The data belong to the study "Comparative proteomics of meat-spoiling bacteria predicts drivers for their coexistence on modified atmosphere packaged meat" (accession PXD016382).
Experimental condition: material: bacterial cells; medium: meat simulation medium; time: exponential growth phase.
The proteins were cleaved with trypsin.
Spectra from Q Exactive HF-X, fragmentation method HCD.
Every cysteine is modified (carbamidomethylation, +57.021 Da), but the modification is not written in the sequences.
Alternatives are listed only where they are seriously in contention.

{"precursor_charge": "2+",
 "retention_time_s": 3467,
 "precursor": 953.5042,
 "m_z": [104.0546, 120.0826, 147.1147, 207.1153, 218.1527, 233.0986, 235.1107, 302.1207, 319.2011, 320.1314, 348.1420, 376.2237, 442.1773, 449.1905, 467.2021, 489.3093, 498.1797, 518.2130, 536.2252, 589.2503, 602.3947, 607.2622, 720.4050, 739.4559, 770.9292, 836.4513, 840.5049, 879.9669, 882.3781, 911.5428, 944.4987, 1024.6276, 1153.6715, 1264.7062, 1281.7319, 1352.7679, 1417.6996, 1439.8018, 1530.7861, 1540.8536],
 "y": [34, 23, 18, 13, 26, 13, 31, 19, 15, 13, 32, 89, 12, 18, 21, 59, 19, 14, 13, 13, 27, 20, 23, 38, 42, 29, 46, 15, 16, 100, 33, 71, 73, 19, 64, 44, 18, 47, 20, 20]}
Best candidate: FSMTSAQEIATHIIGTAK
Assignment confidence: 70%
Alternative assignments: FSMTSAQEIATHILGTAK [30%]
Leucine and isoleucine cannot be told apart here.
Precursor neutral mass: 1904.994 Da
Fragment annotation, taking the likeliest candidate:
911.54 → y9
376.22 → y4
1153.67 → y11
1024.63 → y10
1281.73 → y12
489.31 → y5
1439.80 → y14
840.50 → y8
1352.77 → y13
770.93 → y15(2+)
739.46 → y7
104.05 → imm. M
944.50 → precursor-H2O(2+)
348.14 → b3-H2O
235.11 → b2
836.45 → y16(2+)
602.39 → y6
218.15 → y2
120.08 → imm. F
720.41 → y14(2+)
467.20 → b4
607.26 → b6-H2O
1530.79 → b14
1540.85 → y15
1264.71 → y12-NH3
302.12 → internal SMT-H2O
1417.70 → b13
147.11 → y1
449.19 → b4-H2O
882.38 → b8
879.97 → y17(2+)
319.20 → y3
536.23 → b5-H2O
320.13 → internal SMT
207.12 → a2
233.10 → internal MT